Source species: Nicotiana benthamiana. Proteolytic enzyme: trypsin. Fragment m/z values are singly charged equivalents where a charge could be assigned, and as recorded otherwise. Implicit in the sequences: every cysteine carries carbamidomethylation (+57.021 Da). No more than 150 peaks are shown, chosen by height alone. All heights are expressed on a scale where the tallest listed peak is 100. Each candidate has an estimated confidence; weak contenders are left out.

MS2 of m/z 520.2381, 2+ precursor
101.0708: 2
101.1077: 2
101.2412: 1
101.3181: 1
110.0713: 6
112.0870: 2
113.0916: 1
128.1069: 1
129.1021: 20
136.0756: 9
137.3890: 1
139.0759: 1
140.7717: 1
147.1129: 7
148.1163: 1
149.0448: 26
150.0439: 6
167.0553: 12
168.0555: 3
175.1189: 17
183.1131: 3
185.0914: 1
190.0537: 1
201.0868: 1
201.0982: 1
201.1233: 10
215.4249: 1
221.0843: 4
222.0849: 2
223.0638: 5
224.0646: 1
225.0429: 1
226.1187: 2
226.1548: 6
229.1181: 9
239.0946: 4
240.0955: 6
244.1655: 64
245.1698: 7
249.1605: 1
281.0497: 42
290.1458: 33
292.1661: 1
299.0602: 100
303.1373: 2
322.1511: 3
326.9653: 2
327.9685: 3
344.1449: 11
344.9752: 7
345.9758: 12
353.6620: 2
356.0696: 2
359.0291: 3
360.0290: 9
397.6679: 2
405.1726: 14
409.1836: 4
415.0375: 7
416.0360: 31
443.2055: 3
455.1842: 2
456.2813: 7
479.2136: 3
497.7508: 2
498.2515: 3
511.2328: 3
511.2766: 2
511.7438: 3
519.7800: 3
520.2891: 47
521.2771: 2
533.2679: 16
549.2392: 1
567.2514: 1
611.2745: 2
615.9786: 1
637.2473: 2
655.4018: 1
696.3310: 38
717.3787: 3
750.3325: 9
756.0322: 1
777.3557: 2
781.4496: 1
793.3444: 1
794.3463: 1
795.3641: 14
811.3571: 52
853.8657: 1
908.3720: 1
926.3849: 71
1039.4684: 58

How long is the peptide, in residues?
8 amino acid residues.

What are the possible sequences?
LDDYKDDR
How sure: firm

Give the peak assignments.
101.1077 is immonium K | 112.0870 is immonium R-NH3 | 136.0756 is immonium Y | 175.1189 is y1 | 201.1233 is a2 | 229.1181 is b2 | 290.1458 is y2 | 344.1449 is b3 | 397.6679 is y6-NH3²⁺ | 405.1726 is y3 | 455.1842 is y7-NH3²⁺ | 511.2328 is p-H2O²⁺ | 533.2679 is y4 | 696.3310 is y5 | 750.3325 is b6 | 793.3444 is y6-H2O | 811.3571 is y6 | 908.3720 is y7-H2O | 926.3849 is y7 | 1039.4684 is p